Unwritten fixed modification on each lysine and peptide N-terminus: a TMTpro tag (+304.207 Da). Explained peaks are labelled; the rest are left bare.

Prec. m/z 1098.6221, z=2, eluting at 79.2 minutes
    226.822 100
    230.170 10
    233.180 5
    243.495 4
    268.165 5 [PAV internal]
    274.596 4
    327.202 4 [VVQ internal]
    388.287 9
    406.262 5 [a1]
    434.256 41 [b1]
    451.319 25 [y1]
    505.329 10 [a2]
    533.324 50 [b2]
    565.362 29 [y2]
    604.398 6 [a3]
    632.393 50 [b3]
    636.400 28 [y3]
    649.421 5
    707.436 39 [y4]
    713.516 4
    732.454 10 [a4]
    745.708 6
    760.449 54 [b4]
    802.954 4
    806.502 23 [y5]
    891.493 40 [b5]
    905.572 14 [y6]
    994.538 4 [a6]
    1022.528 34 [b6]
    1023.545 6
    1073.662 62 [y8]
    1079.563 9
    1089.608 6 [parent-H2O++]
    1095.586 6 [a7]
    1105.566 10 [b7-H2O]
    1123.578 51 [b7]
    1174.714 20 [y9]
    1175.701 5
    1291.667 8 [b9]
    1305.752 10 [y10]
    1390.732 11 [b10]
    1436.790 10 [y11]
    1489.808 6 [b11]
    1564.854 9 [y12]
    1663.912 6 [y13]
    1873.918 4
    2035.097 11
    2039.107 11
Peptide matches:
1. EVVQMMTPAVVAANK - 99%
Precursor mass error: -0.3 ppm
Explained intensity: 78%
Bond coverage: 13 of 14
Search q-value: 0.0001
Measured neutral mass: 2195.230 Da
Order taken from the database: P8-A9

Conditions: Sampled organism(s): Bdellovibrio bacteriovorus HD100. Sample conditions: strain: HD100 and K-12 MG1655; material: cell pellet; genotype: wild type; medium: Ca/HEPES buffer. Digest: trypsin. The measurements were made on Orbitrap Fusion Lumos.